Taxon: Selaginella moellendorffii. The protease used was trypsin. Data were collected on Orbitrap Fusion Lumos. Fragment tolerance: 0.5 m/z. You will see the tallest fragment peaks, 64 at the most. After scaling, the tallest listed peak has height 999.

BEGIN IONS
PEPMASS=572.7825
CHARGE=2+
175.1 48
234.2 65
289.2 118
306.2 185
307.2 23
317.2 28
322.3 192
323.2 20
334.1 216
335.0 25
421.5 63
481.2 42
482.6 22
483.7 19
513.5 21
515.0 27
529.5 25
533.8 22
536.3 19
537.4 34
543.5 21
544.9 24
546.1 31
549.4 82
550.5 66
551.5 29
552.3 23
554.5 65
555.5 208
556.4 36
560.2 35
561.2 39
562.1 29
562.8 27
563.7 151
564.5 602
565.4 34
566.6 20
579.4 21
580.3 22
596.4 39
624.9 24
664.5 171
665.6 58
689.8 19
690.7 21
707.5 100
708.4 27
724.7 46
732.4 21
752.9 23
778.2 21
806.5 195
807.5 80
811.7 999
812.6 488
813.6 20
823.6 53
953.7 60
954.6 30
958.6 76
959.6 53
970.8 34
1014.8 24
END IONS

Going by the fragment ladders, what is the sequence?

Given a precursor m/z of 572.7825 and a charge of 2+, the neutral mass equals 1143.550 Da.

y ladder, starting at 19.018 for water plus a proton, read from the C-terminus:
y1 175.1: +156.1 = R
y2 322.3: +147.2 = F
y3 421.5: +99.2 = V
y4 549.4: +127.9 = K/Q
y5 664.5: +115.1 = D
y6 811.7: +147.2 = F
y7 958.6: +146.9 = F
Final y -> MH+: 186.0 = W

Stepping through the b ions from the N-terminus, beginning from a proton (1.007):
b2 334.1: +333.1 = a gap, perhaps F + W, or M(+15.99) + W
b3 481.2: +147.1 = F
b4 596.4: +115.2 = D
b6 823.6: +227.2 = a gap, perhaps A + R, or K/Q + V, or L/I + N
Remainder from the last b ion to MH+ minus water: 302.9 = a gap, perhaps F + R, or M(+15.99) + R

Spectrum assigned to WFFDQVFR (calc. 1143.550 Da). The mass differences alone cannot distinguish K from Q.

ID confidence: 0.99
Matched peaks:
mz,ion
811.7,y6
812.6,y6+i
334.1,b2
806.5,b6-17
322.3,y2
306.2,a2
664.5,y5
563.7,precursor-18^2
707.5,b5-17
549.4,y4
807.5,b6-17+i
958.6,y7
421.5,y3
953.7,b7-17
665.6,y5+i
823.6,b6
959.6,y7+i
175.1,y1
481.2,b3
596.4,b4
954.6,b7-17+i
708.4,b5-17+i